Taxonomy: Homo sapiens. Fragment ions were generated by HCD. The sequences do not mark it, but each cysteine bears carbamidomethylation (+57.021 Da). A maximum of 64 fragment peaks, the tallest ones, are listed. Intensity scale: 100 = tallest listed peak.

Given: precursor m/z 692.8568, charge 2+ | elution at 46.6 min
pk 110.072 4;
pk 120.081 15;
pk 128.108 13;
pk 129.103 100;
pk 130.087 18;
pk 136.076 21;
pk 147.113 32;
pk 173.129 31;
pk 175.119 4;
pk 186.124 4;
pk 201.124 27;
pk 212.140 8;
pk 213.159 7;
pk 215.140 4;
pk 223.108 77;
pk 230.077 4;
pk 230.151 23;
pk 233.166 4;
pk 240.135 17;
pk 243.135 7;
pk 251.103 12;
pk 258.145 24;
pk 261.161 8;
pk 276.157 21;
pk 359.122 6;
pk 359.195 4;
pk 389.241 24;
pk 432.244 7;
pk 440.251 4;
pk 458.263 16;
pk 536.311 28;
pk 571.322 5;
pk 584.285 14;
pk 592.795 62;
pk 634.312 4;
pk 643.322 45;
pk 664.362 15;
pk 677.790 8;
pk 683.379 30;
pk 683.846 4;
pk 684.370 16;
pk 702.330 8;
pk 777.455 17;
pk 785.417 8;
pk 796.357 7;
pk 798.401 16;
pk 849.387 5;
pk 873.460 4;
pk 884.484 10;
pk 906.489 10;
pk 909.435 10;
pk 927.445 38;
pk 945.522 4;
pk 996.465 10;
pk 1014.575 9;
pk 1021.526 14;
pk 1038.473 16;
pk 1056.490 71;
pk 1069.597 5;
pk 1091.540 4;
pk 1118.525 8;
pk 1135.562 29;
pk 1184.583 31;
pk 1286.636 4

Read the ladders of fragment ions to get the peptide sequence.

At charge 2+, a precursor m/z of 692.8568 gives a neutral mass of 1383.699 Da.

y ladder, starting at 19.018 for water plus a proton, read from the C-terminus:
y1 147.113: +128.095 = K
y2 276.157: +129.044 = E
y3 389.241: +113.084 = L/I
y4 536.311: +147.070 = F
y5 683.379: +147.068 = F
y6 798.401: +115.022 = D
y7 927.445: +129.044 = E
y8 1056.490: +129.045 = E
y9 1184.583: +128.093 = K
Subtract the last y ion from the whole peptide (MH+): 200.12 = possibly L/I + S, or T + V

b series, read from the N-terminus, beginning at a proton (1.007):
b2 201.124: +200.117 = possibly L/I + S, or T + V
b4 458.263: +257.139 = possibly E + K, or R + T
b6 702.330: +244.067 = possibly D + E
b7 849.387: +147.057 = F
b8 996.465: +147.078 = F
From the final b ion to the whole peptide (MH+ minus water): 370.23 = a gap (residues unknown)

Partial sequence: (200.117 Da)KEEDFFLEK. Mass does not tell L from I, so L stands for either.

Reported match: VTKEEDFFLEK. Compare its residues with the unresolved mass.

200.117 = VT (calculated 200.116)
Peptide mass: 1383.692 Da (calculated).

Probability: 0.99
Peak labels:
ion	m/z
y(1)-H2O	129.10
y(8)	1056.49
y(9)²⁺	592.80
y(10)²⁺	643.32
y(7)	927.45
y(1)	147.11
y(9)	1184.58
a(2)	173.13
y(5)	683.38
y(4)	536.31
b(2)	201.12
y(3)	389.24
y(2)-H2O	258.15
internal-TK	230.15
y(2)	276.16
y(1)-NH3	130.09
y(6)	798.40
b(4)	458.26
y(8)-H2O	1038.47
imm(F)	120.08
y(9)-NH3²⁺	584.29
b(8)	996.47
y(7)-H2O	909.44
internal-TK-H2O	212.14
internal-FL	261.16
b(6)	702.33
internal-LE	243.14
b(7)	849.39
prec-H2O²⁺	683.85
b(9)-H2O	1091.54
internal-FL-CO	233.17
y(10)-H2O²⁺	634.31
internal-TKE	359.20
internal-LE-CO	215.14
b(4)-H2O	440.25